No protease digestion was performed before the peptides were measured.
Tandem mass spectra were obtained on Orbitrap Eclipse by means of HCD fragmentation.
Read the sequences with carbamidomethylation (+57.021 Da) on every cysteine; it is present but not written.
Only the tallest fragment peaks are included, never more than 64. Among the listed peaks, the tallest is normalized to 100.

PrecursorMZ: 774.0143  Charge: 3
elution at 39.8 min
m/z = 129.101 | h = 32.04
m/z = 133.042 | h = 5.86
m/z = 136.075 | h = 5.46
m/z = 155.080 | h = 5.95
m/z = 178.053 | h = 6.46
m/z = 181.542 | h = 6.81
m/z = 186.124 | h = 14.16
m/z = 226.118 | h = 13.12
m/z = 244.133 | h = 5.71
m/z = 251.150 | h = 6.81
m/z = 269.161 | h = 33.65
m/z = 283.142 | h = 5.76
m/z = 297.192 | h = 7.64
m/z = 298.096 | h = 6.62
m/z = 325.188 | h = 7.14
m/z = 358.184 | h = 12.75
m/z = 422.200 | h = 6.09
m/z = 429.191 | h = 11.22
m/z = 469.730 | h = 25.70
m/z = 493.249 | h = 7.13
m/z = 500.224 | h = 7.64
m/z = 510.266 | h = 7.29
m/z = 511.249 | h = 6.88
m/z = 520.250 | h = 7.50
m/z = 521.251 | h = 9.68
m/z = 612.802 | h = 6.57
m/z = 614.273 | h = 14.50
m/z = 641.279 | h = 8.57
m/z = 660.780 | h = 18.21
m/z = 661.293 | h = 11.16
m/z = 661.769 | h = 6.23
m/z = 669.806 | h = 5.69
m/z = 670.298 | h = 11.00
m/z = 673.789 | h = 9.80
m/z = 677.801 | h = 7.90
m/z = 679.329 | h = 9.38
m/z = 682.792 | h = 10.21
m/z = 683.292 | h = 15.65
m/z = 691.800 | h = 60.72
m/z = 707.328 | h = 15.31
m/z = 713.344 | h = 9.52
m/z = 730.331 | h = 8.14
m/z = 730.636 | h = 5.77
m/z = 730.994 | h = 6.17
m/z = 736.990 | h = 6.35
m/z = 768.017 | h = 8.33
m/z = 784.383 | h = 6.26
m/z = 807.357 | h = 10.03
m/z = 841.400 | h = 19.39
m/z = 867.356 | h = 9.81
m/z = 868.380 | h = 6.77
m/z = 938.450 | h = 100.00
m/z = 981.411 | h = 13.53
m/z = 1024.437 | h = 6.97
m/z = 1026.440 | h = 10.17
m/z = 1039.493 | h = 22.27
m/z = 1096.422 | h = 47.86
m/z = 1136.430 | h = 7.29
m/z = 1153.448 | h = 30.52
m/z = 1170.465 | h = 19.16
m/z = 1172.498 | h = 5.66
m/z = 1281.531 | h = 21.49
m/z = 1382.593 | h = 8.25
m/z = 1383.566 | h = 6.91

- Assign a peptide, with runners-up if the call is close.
  NSRYWCNDGKTPGAVNACHL
Estimated probability: 99%

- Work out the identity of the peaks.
  133.042 imm C(cam), 136.075 imm Y, 155.080 int. PG, 186.124 int. GK, 226.118 int. PGA, 251.150 y2-H2O, 269.161 y2, 298.096 int. CH, 325.188 int. PGAV, 358.184 b3, 429.191 y3, 469.730 y9²⁺, 493.249 a4, 500.224 y4, 510.266 int. PGAVNA, 511.249 y10-H2O²⁺, 520.250 y10²⁺, 521.251 b4, 612.802 y12²⁺, 614.273 y5, 641.279 b10²⁺, 679.329 a5, 682.792 b11-H2O²⁺, 683.292 b11-NH3²⁺, 691.800 b11²⁺, 707.328 b5, 713.344 y6, 768.017 prec-H2O³⁺, 784.383 y7, 807.357 y15²⁺, 841.400 y8, 867.356 b6, 938.450 y9, 981.411 b7, 1026.440 b18²⁺, 1039.493 y10, 1096.422 b8, 1136.430 b9-NH3, 1153.448 b9, 1281.531 b10, 1382.593 b11

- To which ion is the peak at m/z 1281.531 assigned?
  The peak at m/z 1281.531 is the ion b10, which here means the first 10 residues (NSRYWCNDGK), charge 1+.

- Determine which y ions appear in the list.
  y2, y3, y4, y5, y6, y7, y8, y9, y10, y12 and y15.

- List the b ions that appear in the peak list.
  b3, b4, b5, b6, b7, b8, b9, b10, b11 and b18.